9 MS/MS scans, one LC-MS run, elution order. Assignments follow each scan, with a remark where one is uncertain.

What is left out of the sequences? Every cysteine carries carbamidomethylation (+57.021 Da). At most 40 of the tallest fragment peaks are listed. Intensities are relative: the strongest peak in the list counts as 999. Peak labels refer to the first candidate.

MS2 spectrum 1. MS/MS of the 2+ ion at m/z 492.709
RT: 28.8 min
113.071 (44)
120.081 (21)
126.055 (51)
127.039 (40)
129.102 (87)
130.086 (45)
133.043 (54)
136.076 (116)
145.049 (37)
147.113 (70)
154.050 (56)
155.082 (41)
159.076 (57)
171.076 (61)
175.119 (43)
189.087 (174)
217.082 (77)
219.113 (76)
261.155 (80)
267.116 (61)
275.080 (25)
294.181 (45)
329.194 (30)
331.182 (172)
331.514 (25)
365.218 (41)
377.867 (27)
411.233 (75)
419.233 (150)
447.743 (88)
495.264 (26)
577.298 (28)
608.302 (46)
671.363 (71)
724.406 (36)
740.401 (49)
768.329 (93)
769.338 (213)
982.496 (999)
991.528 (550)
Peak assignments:
120.081	imm(F)
129.102	y1-H2O
130.086	y1-NH3
133.043	imm(C(cam))
147.113	y1
189.087	a2
217.082	b2
294.181	y2
365.218	y3
608.302	y5
768.329	y6
Likeliest peptide: SECNEAFK
Assignment confidence: 0.99
PTMs: only the fixed ones
Theoretical neutral mass: 983.4018 Da
Backbone bonds with an ion: 5 of 7
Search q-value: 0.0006
Order not shown by the fragments: S1-E2, N4-E5

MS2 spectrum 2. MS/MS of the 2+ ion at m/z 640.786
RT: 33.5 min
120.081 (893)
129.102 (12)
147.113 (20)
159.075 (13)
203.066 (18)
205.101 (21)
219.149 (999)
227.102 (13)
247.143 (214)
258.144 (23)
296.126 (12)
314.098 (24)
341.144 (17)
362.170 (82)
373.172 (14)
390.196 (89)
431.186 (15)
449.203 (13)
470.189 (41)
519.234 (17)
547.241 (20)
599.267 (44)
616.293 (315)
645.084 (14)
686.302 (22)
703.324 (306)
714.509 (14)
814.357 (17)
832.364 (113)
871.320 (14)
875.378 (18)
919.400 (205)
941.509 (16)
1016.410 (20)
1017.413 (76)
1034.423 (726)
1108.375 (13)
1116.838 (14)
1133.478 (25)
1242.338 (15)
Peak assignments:
120.081	imm(F)
129.102	y1-H2O
147.113	y1
203.066	DS internal
219.149	a2
227.102	PE internal
247.143	b2
258.144	y2-H2O
341.144	PEN internal
362.170	b3
373.172	y3-NH3
390.196	y3
431.186	b4-H2O
449.203	b4
470.189	PENE internal
519.234	y4
599.267	y5-NH3
616.293	y5
686.302	y6-NH3
703.324	y6
814.357	y7-H2O
832.364	y7
919.400	y8
1016.410	y9-H2O
1034.423	y9
1133.478	y10
Likeliest peptide: FVDSESPENEK
Assignment confidence: 0.99
PTMs: none
Theoretical neutral mass: 1279.5568 Da
Backbone bonds with an ion: 9 of 10
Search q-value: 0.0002
Taxon: Drosophila melanogaster
Order not shown by the fragments: N9-E10

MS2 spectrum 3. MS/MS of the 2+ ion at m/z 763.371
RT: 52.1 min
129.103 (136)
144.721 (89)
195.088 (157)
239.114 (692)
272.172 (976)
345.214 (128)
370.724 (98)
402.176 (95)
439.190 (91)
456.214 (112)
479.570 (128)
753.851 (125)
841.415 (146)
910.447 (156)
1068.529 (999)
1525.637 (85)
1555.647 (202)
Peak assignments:
129.103	y1-H2O
239.114	b2
345.214	y3
402.176	b3
Likeliest peptide: THYEM(+15.99)IIYNPTK
Assignment confidence: 0.90
PTMs: oxidation on M5
Theoretical neutral mass: 1524.7283 Da
Backbone bonds with an ion: 3 of 11
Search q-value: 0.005
Taxon: Drosophila melanogaster
Order not shown by the fragments: T1-H2, E4-N9, P10-K12

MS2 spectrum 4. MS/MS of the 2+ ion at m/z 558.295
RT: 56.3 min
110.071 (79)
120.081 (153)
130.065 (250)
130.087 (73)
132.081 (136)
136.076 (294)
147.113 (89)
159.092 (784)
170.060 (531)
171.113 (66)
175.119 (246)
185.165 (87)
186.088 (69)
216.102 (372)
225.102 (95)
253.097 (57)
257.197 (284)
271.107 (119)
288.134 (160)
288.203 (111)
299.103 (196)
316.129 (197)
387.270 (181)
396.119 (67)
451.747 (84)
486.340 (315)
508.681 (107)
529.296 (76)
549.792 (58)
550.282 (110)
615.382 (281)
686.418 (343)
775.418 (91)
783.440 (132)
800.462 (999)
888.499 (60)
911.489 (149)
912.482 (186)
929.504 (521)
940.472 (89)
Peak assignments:
159.092	imm(W)
175.119	y1
186.088	NA internal
288.134	a2
288.203	y2
316.129	b2
387.270	y3
486.340	y4
615.382	y5
686.418	y6
783.440	y7-NH3
800.462	y7
911.489	y8-H2O
912.482	y8-NH3
929.504	y8
Likeliest peptide: WENAEVVLR
Assignment confidence: 0.99
PTMs: none
Theoretical neutral mass: 1114.5771 Da
Backbone bonds with an ion: 8 of 8
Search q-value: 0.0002
Taxon: Drosophila melanogaster
Order not shown by the fragments: none

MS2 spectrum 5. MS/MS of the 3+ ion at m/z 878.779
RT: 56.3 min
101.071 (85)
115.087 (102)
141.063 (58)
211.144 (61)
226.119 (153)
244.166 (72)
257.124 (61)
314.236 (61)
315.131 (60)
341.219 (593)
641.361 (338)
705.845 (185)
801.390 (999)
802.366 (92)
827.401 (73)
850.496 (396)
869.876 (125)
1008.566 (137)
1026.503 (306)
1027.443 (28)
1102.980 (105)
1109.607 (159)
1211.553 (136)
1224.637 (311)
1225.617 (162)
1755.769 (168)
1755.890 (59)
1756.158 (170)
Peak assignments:
101.071	imm(Q)
211.144	PL internal
226.119	PQ internal
244.166	y2
257.124	QQ internal
315.131	QAD internal
341.219	y3
641.361	b5
705.845	b12 2+
801.390	b6
850.496	y8
1008.566	y10
1026.503	b8
1109.607	y11
1224.637	y12
Likeliest peptide: IRELECPQGQQADTSAPLVAEPPK
Assignment confidence: 0.90
PTMs: only the fixed ones
Theoretical neutral mass: 2633.3119 Da
Backbone bonds with an ion: 9 of 23
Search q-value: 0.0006
Taxon: Drosophila melanogaster
Order not shown by the fragments: I1-E5, P7-Q8, G9-A12, S15-A16, P17-E21, P23-K24

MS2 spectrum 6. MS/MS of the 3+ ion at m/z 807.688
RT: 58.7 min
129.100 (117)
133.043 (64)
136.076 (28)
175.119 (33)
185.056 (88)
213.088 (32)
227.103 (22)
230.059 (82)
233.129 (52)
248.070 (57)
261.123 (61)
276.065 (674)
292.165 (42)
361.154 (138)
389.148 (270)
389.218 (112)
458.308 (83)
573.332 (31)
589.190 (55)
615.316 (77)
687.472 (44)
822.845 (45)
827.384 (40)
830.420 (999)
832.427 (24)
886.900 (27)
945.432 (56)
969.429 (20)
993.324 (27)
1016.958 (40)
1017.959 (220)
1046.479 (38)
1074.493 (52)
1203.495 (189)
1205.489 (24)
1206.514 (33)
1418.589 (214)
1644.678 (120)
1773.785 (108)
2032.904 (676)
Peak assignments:
133.043	a1
136.076	imm(Y)
175.119	y1
213.088	PD internal
227.103	PE internal
233.129	PY-CO internal
248.070	a2
261.123	PY internal
276.065	b2
292.165	YK internal
361.154	a3
389.148	b3
389.218	PYK internal
458.308	y4
573.332	y5
589.190	PDCTD internal
615.316	PYKPE internal
822.845	y14 2+
830.420	y7
886.900	y15 2+
945.432	y8
1016.958	y17 2+
1046.479	y9
1206.514	y10
1418.589	y12
1644.678	y14
2032.904	y17
Likeliest peptide: CDIPYKPEPDCTDPCDLAVR
Assignment confidence: 0.99
PTMs: only the fixed ones
Theoretical neutral mass: 2420.0447 Da
Backbone bonds with an ion: 12 of 19
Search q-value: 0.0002
Order not shown by the fragments: C1-D2, P4-Y5, P7-E8, P9-D10, P14-C15, L17-V19

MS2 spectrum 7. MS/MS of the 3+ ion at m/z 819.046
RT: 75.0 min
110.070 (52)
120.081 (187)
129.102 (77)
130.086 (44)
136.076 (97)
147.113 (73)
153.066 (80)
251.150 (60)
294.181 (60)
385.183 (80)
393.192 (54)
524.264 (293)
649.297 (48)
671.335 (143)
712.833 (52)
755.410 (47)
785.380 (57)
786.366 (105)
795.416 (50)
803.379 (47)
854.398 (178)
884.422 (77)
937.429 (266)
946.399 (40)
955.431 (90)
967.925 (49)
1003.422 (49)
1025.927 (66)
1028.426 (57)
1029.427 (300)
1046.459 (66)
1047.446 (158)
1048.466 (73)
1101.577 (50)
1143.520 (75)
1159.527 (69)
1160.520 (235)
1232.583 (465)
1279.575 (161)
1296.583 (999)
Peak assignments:
110.070	imm(H)
120.081	imm(F)
129.102	y1-H2O
130.086	y1-NH3
147.113	y1
251.150	b2
294.181	y2
393.192	b6 2+
524.264	b4
671.335	b5
785.380	b6
786.366	b13 2+
884.422	y7
1028.426	b8-H2O
1029.427	b8-NH3
1046.459	b8
1159.527	b9
1232.583	y11-CH4SO
1279.575	y11-NH3
1296.583	y11
Likeliest peptide: HLCIFNCTLPSNNSM(+15.99)DQIFK
Assignment confidence: 0.90
PTMs: oxidation on M15
Theoretical neutral mass: 2454.1130 Da
Backbone bonds with an ion: 9 of 19
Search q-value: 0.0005
Taxon: Drosophila melanogaster
Order not shown by the fragments: H1-L2, C3-I4, C7-T8, P10-N13, S14-I18

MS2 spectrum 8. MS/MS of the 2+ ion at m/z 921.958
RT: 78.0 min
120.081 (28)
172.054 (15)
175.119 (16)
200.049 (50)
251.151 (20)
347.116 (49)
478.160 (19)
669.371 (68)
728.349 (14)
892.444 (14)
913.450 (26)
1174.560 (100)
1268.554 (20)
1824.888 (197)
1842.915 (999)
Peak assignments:
120.081	imm(F)
175.119	y1
669.371	y5
913.450	parent-NH3 2+
1174.560	b10
1842.915	parent
Likeliest peptide: RPATQDNLYDFFISR
Assignment confidence: 0.60

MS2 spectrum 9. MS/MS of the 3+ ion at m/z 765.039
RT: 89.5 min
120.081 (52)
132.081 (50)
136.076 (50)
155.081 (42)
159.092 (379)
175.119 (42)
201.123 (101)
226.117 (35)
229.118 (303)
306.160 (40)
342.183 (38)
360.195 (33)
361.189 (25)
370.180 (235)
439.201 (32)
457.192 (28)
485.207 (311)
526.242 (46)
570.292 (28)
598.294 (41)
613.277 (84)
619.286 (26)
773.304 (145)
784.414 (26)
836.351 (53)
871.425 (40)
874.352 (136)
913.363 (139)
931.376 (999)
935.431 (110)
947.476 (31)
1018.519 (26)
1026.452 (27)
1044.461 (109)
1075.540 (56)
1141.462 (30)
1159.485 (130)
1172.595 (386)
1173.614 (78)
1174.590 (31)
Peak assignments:
120.081	imm(F)
136.076	imm(Y)
159.092	imm(W)
226.117	PGA internal
342.183	b3-H2O
360.195	b3
784.414	y6
836.351	b7
871.425	b8-CH4SO
935.431	b8
947.476	y7
1018.519	y8
1075.540	y9
1172.595	y10
Likeliest peptide: M(+15.99)LVM(+15.99)QSNVWPGAYTFIFEK
Assignment confidence: 0.90
PTMs: oxidation on M1 and oxidation on M4
Theoretical neutral mass: 2292.0959 Da
Backbone bonds with an ion: 8 of 18
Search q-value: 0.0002
Order not shown by the fragments: M1-V3, M4-N7, T14-K19

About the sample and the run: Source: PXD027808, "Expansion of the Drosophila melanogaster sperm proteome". The sample material stems from Drosophila melanogaster. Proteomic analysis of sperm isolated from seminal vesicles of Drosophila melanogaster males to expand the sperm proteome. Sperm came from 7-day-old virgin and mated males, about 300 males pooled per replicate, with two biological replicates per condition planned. The sample: strain: w1118; material: sperm from seminal vesicles; time: 7 days old; medium: cornmeal medium. The enzyme used for digestion was trypsin. Mass spectrometer used: Q Exactive.